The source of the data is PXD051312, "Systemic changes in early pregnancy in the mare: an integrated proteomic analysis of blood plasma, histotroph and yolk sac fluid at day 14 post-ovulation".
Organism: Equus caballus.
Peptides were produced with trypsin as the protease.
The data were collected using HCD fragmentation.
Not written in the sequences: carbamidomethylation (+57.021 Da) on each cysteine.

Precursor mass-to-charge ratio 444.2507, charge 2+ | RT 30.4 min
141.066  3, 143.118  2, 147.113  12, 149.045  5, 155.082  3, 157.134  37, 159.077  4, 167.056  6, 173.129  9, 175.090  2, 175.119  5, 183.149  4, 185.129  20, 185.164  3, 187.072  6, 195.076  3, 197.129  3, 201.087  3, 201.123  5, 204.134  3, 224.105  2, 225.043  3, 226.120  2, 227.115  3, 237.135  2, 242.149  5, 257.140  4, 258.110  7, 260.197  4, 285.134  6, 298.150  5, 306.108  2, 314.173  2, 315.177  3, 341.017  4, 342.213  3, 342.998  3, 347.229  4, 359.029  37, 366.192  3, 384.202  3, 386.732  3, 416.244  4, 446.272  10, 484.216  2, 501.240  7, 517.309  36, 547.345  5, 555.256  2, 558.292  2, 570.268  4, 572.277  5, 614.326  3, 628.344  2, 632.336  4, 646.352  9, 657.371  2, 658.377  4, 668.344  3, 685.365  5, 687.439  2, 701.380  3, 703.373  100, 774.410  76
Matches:
* IAGEASRLA (near certain, 99%)
Modifications: none
Molecular formula: C37H66N12O13
Monoisotopic mass: 886.4872 Da
Precursor error: -0.4 ppm
Cleavages seen: 6 of 8
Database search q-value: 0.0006
Neutral mass: 886.487 Da
Termini: one end was not made by the enzyme
What each peak is: 141.07 [int. AS-H2O], 157.13 [a2], 159.08 [int. AS], 185.13 [b2], 187.07 [int. GE], 201.09 [int. EA], 242.15 [b3], 258.11 [int. AGE], 315.18 [int. ASR], 342.21 [y3-NH3], 446.27 [y4], 517.31 [y5], 628.34 [y6-H2O], 646.35 [y6], 657.37 [a7], 685.37 [b7], 703.37 [y7], 774.41 [y8]